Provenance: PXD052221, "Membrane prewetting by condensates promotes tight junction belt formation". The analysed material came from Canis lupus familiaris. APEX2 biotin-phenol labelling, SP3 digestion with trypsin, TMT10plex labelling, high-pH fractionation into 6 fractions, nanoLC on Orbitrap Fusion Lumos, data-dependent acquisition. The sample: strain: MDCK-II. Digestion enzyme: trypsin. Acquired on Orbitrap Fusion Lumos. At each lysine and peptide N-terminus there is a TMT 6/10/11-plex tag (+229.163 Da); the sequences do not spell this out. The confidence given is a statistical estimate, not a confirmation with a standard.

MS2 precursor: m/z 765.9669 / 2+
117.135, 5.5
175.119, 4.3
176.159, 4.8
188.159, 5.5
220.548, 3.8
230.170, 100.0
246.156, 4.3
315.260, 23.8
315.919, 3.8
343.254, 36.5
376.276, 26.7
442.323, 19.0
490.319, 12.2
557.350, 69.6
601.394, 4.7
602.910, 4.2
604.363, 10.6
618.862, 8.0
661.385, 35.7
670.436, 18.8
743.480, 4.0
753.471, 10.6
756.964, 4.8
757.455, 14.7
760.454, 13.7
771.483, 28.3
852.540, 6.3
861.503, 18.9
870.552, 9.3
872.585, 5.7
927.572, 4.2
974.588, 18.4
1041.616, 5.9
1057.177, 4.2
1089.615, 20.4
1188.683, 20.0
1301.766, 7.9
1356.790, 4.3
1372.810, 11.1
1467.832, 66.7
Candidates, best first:
- IVDLTVGNNK, confident
Molecular formula: C62[13C]8H121N15[15N]2O20
Calculated mass: 1529.9183 Da
Precursor error: +0.6 ppm
Intensity explained: 78%
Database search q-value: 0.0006
Neutral mass: 1529.919 Da
Peptide ends: one end was not made by the enzyme
Assigned peaks: 376.276 -> y1; 490.319 -> y2; 604.363 -> y3; 661.385 -> y4; 760.454 -> y5; 861.503 -> y6; 974.588 -> y7; 1089.615 -> y8; 1188.683 -> y9; 343.254 -> b1; 442.323 -> b2; 557.350 -> b3; 670.436 -> b4; 771.483 -> b5; 870.552 -> b6; 927.572 -> b7; 1041.616 -> b8; 753.471 -> b5-H2O; 852.540 -> b6-H2O; 315.260 -> a1; 756.964 -> prec-H2O²⁺; 757.455 -> prec-NH3²⁺; 230.170 -> intact tag